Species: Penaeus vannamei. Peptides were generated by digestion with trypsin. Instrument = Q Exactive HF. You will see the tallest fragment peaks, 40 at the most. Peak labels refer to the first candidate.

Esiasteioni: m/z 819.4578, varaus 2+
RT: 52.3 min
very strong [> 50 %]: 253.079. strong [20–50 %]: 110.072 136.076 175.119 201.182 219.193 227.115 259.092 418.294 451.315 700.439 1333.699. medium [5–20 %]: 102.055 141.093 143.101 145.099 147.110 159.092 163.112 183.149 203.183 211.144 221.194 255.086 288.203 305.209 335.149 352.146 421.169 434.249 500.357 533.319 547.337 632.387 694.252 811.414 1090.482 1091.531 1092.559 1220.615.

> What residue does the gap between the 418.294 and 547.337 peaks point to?
The gap is 129.043, which matches glutamate (E), residue mass 129.043.

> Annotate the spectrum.
mz,ion
175.119,y1 +R
500.357,y4 +LLV
700.439,y6 +AE
1220.615,y10
418.294,b1 +[iTRAQ8plex]-L
547.337,b2 +E
102.055,immonium E

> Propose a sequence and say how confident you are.
[iTRAQ8plex]-LEFEDAELLVR
How sure: 99%